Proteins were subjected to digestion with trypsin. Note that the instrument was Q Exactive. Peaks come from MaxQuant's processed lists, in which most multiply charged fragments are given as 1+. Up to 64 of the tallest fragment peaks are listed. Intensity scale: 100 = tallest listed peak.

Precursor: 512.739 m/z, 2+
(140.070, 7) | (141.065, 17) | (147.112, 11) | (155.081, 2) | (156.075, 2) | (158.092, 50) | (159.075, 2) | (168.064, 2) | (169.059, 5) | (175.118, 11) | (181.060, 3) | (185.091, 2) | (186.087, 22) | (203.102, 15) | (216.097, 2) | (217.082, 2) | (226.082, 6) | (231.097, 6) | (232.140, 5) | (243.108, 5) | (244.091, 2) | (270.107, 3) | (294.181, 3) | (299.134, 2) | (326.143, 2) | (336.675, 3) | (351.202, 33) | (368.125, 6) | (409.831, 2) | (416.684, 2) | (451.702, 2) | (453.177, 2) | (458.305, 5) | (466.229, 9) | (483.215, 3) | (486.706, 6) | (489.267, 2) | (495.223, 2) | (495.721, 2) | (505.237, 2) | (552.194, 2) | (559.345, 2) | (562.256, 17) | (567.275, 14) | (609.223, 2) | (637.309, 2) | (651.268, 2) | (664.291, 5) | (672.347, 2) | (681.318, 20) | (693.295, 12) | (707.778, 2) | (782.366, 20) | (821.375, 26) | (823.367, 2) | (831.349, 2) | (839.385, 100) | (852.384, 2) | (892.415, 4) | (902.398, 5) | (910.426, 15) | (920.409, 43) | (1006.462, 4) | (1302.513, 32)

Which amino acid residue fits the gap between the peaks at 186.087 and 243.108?
Gap: 57.021 | Match: glycine (G) | Residue mass: 57.021

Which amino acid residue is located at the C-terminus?
That is lysine (K).

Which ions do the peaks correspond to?
- 147.112: y1+ +K
- 294.181: y2+ +F
- 351.202: y3+ +G
- 466.229: y4+ +D
- 567.275: y5+ +T
- 681.318: y6+ +N
- 782.366: y7+ +T
- 839.385: y8+ +G
- 910.426: y9+ +A
- 186.087: b2+ +NA
- 243.108: b3+ +G
- 664.291: y6-NH3+
- 821.375: y8-H2O+
- 892.415: y9-H2O+
- 169.059: b2-NH3+
- 226.082: b3-NH3+
- 326.143: b4-H2O+
- 158.092: a2+
- 141.065: int. GT-H2O
- 159.075: int. GT
- 216.097: int. TN
- 217.082: int. TD

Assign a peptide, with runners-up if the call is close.
NAGTNTDGFK 0.99

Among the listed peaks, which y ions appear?
y1, y2, y3, y4, y5, y6, y7, y8 and y9.

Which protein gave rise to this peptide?
Fatty acid synthase (FASN, P49327), residues 248 to 257.

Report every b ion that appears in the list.
b2 and b3.

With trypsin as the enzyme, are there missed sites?
None.